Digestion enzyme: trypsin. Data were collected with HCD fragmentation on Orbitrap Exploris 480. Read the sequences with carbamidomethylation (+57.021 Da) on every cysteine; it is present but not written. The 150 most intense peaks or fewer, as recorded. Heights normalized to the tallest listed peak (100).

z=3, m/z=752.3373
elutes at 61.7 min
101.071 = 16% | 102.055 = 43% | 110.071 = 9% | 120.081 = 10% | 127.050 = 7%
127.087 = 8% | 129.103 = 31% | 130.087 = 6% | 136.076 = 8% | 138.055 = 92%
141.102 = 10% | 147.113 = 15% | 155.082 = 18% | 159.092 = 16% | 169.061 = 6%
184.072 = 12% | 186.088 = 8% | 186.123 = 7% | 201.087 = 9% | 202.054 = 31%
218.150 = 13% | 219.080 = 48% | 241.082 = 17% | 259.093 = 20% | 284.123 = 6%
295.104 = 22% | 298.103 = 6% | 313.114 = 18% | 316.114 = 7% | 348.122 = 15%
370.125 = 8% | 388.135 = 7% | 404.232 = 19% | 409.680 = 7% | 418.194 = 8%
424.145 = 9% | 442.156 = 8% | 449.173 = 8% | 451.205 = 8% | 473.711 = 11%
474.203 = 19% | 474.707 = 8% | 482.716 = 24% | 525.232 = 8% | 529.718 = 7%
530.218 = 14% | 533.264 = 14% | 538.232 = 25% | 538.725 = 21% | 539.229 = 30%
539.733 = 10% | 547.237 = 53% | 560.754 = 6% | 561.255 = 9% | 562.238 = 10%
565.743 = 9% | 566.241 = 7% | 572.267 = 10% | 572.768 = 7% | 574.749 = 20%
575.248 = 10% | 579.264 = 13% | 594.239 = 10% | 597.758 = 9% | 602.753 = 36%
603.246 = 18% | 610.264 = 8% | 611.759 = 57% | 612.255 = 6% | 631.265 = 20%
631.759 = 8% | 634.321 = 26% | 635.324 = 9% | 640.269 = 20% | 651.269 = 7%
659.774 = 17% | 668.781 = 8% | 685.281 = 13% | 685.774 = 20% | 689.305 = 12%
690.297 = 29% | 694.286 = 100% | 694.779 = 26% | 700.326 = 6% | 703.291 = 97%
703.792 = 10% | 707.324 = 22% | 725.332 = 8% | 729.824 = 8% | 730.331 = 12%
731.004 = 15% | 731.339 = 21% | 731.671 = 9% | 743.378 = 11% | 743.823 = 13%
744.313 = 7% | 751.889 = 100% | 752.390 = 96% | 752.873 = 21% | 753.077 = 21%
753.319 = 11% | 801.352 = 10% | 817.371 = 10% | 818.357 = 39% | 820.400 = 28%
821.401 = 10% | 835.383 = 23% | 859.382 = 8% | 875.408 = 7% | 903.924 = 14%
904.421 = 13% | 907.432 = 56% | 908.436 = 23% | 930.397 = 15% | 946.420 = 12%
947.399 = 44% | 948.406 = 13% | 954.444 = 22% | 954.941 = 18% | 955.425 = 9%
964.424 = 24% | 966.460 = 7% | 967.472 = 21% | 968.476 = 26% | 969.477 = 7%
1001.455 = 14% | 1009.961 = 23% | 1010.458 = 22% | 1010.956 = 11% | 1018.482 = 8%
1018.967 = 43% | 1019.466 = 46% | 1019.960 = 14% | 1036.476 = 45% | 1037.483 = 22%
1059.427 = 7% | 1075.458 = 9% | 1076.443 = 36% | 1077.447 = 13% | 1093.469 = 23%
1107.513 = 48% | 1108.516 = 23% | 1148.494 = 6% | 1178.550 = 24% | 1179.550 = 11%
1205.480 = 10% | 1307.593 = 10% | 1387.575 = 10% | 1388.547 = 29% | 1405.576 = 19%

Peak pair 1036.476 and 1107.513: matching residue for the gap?
Delta = 71.037; match: alanine (A) (residue mass 71.037).

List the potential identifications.
AM[Oxidation]ETGKEGQEAAESWTEWAK - almost certain

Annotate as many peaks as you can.
y1 147.113, y2 218.150, y3 404.232, y5 634.321, y6 820.400, y7 907.432, y8 1036.476, y9 1107.513, y10 1178.550, y11 1307.593, y15(2+) 875.408, y16(2+) 903.924, y17(2+) 954.444, y18(2+) 1018.967, b2 219.080, b3 348.122, b4 449.173, b10(2+) 539.229, b11 1148.494, b11(2+) 574.749, b12(2+) 610.264, y1-18 129.103, y1-17 130.087, y18-18(2+) 1009.961, b2-64 155.082, b3-64 284.123, b9-18 930.397, b11-18(2+) 565.743, parent-64(3+) 731.004, int(AESW) 474.203, immonium Q 101.071, immonium E 102.055, immonium W 159.092, b10(2+) iso1 539.733, b11-18(2+) iso1 566.241, b11(2+) iso1 575.248, y5 iso1 635.324, parent-64(3+) iso1 731.339, parent-64(3+) iso2 731.671, y6 iso1 821.401, y16(2+) iso1 904.421, y7 iso1 908.436, y17(2+) iso1 954.941, y18-18(2+) iso1 1010.458, y18-18(2+) iso2 1010.956, y18(2+) iso1 1019.466, y18(2+) iso2 1019.960, y8 iso1 1037.483, y9 iso1 1108.516, y10 iso1 1179.550

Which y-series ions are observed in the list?
y1, y2, y3, y5, y6, y7, y8, y9, y10, y11, y15, y16, y17 and y18.